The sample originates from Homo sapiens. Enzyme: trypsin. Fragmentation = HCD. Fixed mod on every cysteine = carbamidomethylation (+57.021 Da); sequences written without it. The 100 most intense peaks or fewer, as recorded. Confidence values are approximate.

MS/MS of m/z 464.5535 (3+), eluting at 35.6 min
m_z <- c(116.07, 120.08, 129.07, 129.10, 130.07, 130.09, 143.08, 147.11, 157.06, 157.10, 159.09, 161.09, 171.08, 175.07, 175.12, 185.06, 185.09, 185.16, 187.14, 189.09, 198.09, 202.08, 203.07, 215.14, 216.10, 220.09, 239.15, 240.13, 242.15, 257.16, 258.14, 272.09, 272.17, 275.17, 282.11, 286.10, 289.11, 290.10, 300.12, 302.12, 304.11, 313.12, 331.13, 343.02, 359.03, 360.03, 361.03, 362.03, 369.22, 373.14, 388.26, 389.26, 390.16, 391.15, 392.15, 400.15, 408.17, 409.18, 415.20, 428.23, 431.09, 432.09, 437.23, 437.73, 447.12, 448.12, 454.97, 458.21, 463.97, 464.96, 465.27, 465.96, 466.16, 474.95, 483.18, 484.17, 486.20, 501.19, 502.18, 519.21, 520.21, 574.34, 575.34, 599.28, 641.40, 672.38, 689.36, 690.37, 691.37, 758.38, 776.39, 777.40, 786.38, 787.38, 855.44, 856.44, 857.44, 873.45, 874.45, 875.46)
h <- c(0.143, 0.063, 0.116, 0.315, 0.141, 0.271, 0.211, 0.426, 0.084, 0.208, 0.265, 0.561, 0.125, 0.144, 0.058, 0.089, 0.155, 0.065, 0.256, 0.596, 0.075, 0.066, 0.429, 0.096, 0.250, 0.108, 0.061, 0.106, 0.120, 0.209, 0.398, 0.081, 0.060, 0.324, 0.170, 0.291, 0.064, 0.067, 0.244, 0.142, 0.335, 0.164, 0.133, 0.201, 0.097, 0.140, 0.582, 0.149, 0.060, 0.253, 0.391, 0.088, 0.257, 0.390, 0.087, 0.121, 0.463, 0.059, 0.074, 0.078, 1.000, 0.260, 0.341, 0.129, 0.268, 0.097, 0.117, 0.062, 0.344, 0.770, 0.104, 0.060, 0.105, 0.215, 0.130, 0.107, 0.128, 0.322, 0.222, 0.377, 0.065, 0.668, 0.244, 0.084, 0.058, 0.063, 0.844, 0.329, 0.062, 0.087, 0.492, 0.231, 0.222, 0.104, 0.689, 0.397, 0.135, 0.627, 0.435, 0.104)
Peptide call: TSDSQPSDWIQK
How sure: 99%
Not ruled out: none close
Modified residues: none; Calculated mass: 1390.6365 Da; Precursor error: +1.6 ppm; Explained intensity: 65%; Backbone bonds with an ion: 10 of 11; Precursor neutral mass: 1390.639 Da; Residues the ladder does not order: T1-S2
What each peak is: y1 147.11, y2 275.17, y3 388.26, y4 574.34, y5 689.36, y6 776.39, y7 873.45, y7++ 437.23, b2 189.09, b3 304.11, b4 391.15, b5 519.21, y1-H2O 129.10, y1-NH3 130.09, y2-H2O 257.16, y2-NH3 258.14, y6-H2O 758.38, y7-H2O 855.44, y7-H2O++ 428.23, b2-H2O 171.08, b3-H2O 286.10, b4-H2O 373.14, b5-H2O 501.19, b5-NH3 502.18, a2 161.09, int PS-CO 157.10, int SD-CO 175.07, int SD-H2O 185.06, int PS 185.09, int SQ-H2O 198.09, int SD 203.07, int SQ 216.10, int IQ 242.15, int SDS-H2O 272.09, int PSD-H2O 282.11, int SDS 290.10, int PSD 300.12, int DW 302.12, int DSQ-H2O 313.12, int DSQ 331.13, int DWI 415.20, int PSDW 486.20, int PSDWI 599.28, imm W 159.09, y3 iso1 389.26, b4 iso1 392.15, y7++ iso1 437.73, b5 iso1 520.21, y4 iso1 575.34, y5 iso1 690.37, y5 iso2 691.37, y6 iso1 777.40, y7-H2O iso1 856.44, y7-H2O iso2 857.44, y7 iso1 874.45, y7 iso2 875.46